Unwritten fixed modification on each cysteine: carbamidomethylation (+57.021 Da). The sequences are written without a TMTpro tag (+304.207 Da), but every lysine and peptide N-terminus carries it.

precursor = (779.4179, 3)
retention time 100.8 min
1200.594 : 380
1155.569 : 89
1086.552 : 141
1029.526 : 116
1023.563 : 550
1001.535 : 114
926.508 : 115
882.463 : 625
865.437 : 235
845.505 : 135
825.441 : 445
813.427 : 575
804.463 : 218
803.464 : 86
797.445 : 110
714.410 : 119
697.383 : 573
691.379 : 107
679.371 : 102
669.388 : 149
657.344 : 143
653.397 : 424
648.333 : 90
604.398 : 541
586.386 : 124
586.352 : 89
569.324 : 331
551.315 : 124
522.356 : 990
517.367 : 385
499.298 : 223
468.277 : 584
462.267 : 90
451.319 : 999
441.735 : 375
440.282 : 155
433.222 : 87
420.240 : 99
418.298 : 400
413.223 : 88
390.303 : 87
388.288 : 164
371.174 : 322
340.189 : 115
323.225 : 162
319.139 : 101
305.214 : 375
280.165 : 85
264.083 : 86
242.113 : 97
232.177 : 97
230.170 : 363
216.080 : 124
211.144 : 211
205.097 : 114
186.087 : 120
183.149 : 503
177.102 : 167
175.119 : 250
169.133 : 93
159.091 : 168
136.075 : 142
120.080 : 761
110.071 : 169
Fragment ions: {"451.319": "y1", "522.356": "y2", "653.397": "y3", "813.427": "y4", "926.508": "y5", "1023.563": "y6", "468.277": "b1", "569.324": "b2", "697.383": "b3", "825.441": "b4", "882.463": "b5", "1029.526": "b6", "1086.552": "b7", "1200.594": "b8", "551.315": "b2-H2O", "679.371": "b3-H2O", "865.437": "b5-NH3", "440.282": "a1", "669.388": "a3", "797.445": "a4", "1001.535": "a6", "177.102": "internal GF-CO", "183.149": "internal LP-CO", "186.087": "internal QG", "205.097": "internal GF", "211.144": "internal LP", "319.139": "internal FGN", "371.174": "internal PIC", "120.080": "immonium F", "136.075": "immonium Y", "305.214": "cleaved tag"}
Proposed peptides:
  YTQQGFGNLPICMAK | 99%
PTMs: only the fixed ones
Elemental formula: C92[13C]14H168N22[15N]4O28S2
Bond coverage: 14 of 14
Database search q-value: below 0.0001
Source protein: Monofunctional C1-tetrahydrofolate synthase, mitochondrial (Mthfd1l, Q3V3R1)
Residues the ladder does not order: none

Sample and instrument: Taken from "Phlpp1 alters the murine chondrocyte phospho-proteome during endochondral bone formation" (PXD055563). Species sampled: Mus musculus. Conditions of this sample: material: chondrocytes; extract: total protein (unenriched); fraction: 05. Enzyme used for proteolysis: trypsin. Acquisition instrument: Orbitrap Fusion Lumos.